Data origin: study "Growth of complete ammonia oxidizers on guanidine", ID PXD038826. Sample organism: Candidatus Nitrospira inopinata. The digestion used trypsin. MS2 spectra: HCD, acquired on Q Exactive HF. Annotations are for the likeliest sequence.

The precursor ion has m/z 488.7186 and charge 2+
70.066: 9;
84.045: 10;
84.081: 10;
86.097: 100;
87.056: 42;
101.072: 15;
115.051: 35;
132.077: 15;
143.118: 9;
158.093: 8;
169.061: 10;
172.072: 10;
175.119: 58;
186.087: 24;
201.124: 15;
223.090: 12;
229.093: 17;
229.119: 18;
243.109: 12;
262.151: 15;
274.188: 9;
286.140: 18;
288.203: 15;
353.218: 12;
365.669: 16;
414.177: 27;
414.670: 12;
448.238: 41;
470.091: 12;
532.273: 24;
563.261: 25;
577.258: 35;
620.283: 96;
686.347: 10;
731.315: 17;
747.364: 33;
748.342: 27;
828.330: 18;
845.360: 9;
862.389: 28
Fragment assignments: 175.119 [y1 +R], 288.203 [y2 +L], 448.238 [y3 +C(cam)], 563.261 [y4 +D], 620.283 [y5 +G], 748.342 [y6 +Q], 862.389 [y7 +N], 115.051 [b1 +(carb)-A], 229.093 [b2 +N], 414.177 [b4 +QG], 158.093 [y1-NH3], 731.315 [y6-NH3], 365.669 [y6-H2O 2+], 845.360 [y7-NH3], 87.056 [a1], 186.087 [int(QG)], 243.109 [int(NQ)], 84.045 [immonium Q-NH3], 86.097 [immonium L/I], 101.072 [immonium Q]
Interpretation: (carb)-ANQGDC(cam)LR
ID confidence: 0.90
Mods: carbamylation on the N-terminus and carbamidomethylation on C6
Molecular formula: C36H61N15O15S
Monoisotopic mass: 975.4192 Da
Precursor mass error: +3.5 ppm
Bond coverage: 7 of 7
Organism: Candidatus Nitrospira
Measured neutral mass: 975.423 Da